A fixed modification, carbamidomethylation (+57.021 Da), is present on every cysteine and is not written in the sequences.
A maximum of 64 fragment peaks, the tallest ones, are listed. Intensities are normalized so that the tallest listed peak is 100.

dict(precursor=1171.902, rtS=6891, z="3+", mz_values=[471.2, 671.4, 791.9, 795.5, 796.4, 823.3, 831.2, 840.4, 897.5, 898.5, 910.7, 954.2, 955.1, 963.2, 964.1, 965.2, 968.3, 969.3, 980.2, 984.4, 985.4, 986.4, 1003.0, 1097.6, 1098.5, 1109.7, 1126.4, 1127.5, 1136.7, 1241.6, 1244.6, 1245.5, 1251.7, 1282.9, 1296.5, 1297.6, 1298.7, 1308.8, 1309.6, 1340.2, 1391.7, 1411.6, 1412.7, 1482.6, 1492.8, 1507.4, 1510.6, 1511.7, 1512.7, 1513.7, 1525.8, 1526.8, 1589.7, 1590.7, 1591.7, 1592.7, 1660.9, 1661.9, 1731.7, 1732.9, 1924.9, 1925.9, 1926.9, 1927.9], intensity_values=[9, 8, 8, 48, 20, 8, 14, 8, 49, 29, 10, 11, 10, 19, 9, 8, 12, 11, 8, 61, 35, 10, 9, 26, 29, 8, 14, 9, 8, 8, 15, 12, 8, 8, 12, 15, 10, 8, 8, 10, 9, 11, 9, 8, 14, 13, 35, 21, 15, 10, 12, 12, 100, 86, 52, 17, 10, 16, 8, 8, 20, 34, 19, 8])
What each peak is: 1589.7 y15+, 1590.7 y15+ 13C, 984.4 y10+, 897.5 y9+, 795.5 y15++, 1510.6 b14+, 985.4 y10+ 13C, 898.5 y9+ 13C, 1097.6 y11+, 1511.7 b14+ 13C, 1924.9 b19+, 963.2 b19++, 1244.6 y12+, 1492.8 y14+, 1126.4 b22-H2O++, 1296.5 b12+, 968.3 b9+, 1245.5 y12+ 13C, 1411.6 b13+, 1660.9 y16+, 471.2 y5+, 1412.7 b13+ 13C, 1391.7 y13+, 671.4 y7+, 1109.7 y22++, 1731.7 y17+, 1482.6 a14+
Putative peptide: GISEDSHLESLQDVGQSAAPTFM(ox)ISPETVTGTGK(+8)
Probability correct: 0.90
Also possible: n/a
Modified residues: oxidation on M23 and a heavy SILAC label on K34; Matched intensity: 59%; From protein: Microtubule-associated protein 4 (MAP4, P27816); Residues: 600-633

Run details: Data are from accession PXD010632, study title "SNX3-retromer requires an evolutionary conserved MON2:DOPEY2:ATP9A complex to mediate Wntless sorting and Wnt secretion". Organism of origin: Homo sapiens. Experimental condition: strain: RPE-1; material: cell lysate; extract: GFP nanotrap immunoprecipitation; silac channels: GFP (light), GFP-SNX3 (medium), GFP-SNX12 (heavy). Proteins were digested with trypsin. Acquisition details: instrument LTQ Orbitrap Velos, fragmentation CID. Low-resolution MS/MS; allow 0.5 m/z on fragment masses.